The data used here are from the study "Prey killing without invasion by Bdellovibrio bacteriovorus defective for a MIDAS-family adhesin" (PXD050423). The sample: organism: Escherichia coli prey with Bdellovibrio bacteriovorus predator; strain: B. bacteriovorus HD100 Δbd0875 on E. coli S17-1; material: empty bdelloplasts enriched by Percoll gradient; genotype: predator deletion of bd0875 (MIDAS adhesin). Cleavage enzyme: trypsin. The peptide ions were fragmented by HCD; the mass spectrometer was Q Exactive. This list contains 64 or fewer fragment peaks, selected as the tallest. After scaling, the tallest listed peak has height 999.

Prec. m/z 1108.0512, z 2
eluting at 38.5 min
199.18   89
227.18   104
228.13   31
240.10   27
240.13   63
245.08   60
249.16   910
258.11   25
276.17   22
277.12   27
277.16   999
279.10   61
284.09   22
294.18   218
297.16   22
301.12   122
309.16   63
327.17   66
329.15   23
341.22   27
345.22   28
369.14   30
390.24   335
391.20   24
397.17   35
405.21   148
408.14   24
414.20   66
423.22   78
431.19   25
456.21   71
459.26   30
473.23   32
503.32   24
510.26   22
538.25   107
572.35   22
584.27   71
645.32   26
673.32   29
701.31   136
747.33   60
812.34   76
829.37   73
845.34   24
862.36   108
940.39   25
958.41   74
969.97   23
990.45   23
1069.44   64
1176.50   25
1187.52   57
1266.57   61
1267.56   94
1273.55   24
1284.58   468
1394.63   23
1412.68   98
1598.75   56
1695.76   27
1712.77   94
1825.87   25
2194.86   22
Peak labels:
m/z 294.18: y2+
m/z 423.22: y3+
m/z 538.25: y4+
m/z 701.31: y5+
m/z 829.37: y6+
m/z 958.41: y7+
m/z 1187.52: y9+
m/z 1284.58: y10+
m/z 1412.68: y11+
m/z 1598.75: y13+
m/z 1712.77: y14+
m/z 1825.87: y15+
m/z 969.97: y16++
m/z 277.16: b2+
m/z 390.24: b3+
m/z 503.32: b4+
m/z 276.17: y2-H2O+
m/z 405.21: y3-H2O+
m/z 812.34: y6-NH3+
m/z 940.39: y7-H2O+
m/z 1069.44: y8-NH3+
m/z 1266.57: y10-H2O+
m/z 1267.56: y10-NH3+
m/z 1695.76: y14-NH3+
m/z 249.16: a2+
m/z 199.18: int. IL-CO
m/z 227.18: int. IL
m/z 228.13: int. LN
m/z 240.10: int. QE-H2O
m/z 245.08: int. DE
m/z 258.11: int. QE
m/z 279.10: int. YD
m/z 301.12: int. NGE
m/z 309.16: int. PTQ-H2O
m/z 327.17: int. PTQ
m/z 341.22: int. LLN
m/z 408.14: int. YDE
m/z 414.20: int. LNGE
m/z 456.21: int. PTQE
m/z 584.27: int. PTQEQ
Best match: YILLNGEKPTQEQYDEFK, secure, 99%
PTMs: none | Calculated monoisotopic mass: 2214.0845 Da | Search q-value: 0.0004 | Observed mass: 2214.088 Da | Specificity: one end was not made by the enzyme